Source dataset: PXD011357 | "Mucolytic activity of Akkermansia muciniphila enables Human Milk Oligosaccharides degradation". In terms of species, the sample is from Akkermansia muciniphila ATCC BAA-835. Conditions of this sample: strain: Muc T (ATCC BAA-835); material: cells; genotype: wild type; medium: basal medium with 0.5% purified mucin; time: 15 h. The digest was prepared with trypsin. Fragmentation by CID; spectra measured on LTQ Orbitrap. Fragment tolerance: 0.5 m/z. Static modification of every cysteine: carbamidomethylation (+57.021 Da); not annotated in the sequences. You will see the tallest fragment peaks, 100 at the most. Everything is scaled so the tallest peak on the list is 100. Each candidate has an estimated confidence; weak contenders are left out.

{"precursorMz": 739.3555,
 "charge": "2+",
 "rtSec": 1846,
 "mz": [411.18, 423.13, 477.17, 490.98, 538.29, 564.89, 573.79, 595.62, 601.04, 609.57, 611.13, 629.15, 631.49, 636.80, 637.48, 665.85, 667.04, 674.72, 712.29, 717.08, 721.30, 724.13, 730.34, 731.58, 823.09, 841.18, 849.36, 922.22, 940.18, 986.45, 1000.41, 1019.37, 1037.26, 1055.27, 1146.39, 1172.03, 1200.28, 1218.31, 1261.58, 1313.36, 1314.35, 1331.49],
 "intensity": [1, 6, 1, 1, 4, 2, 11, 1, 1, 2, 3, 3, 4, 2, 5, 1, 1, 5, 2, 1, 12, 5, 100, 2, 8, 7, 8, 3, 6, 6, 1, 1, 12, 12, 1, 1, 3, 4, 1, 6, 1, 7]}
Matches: {"ESDCHLVVDYLK": 0.99}
Backbone bonds with an ion: 9 of 11
Source protein: Aminoglycoside phosphotransferase domain-containing protein (Amuc_0030, B2UL88)
Neutral mass: 1476.696 Da
Peak annotations:
423.13,y3
538.29,y4
573.79,y9^2+
611.13,b5-H2O
629.15,b5
631.49,y10^2+
637.48,y5
674.72,y11^2+
724.13,b6-H2O
730.34,p-H2O^2+
823.09,b7-H2O
841.18,b7
849.36,y7
922.22,b8-H2O
940.18,b8
986.45,y8
1037.26,b9-H2O
1055.27,b9
1200.28,b10-H2O
1218.31,b10
1313.36,b11-H2O
1314.35,b11-H2O 13C